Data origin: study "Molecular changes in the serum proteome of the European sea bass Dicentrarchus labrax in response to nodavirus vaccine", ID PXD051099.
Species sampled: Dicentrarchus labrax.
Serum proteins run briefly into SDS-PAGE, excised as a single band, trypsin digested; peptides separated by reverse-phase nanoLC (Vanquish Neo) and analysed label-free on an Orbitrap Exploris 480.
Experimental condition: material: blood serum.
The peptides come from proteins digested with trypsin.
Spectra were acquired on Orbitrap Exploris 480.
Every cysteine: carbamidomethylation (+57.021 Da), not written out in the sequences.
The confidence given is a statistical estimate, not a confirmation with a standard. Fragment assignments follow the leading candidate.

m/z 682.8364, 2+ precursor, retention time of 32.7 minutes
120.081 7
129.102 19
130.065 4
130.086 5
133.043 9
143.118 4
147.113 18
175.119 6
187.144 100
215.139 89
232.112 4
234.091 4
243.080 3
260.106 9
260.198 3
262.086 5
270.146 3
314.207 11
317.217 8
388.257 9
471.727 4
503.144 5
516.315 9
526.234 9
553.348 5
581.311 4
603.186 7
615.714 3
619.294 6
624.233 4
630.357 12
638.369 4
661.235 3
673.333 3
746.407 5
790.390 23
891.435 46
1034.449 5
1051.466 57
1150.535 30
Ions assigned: y1-H2O 129.102, y1-NH3 130.086, C(cam) immonium 133.043, y1 147.113, a2 187.144, b2 215.139, internal VC-CO 232.112, internal CT-CO 234.091, internal VC 260.106, y2 260.198, internal CT 262.086, b3 314.207, y3 317.217, y4 388.257, y6 516.315, y10^2+ 526.234, y7 630.357, y8 790.390, y9 891.435, y10-NH3 1034.449, y10 1051.466, y11 1150.535
Top hit: TLVCTCNGAAGIK
Chance of being right: 99%
PTMs: only the fixed ones
Formula: C55H97N17O19S2
Precursor error: -0.4 ppm
Share of listed intensity explained: 86%
Cleavages seen: 10 of 12
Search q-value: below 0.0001
Protein: Fibronectin (fn1b, A0A8C4NUH6)
Protein's organism: Dicentrarchus labrax
Order not fixed by the main ion series: T1-L2, G8-A9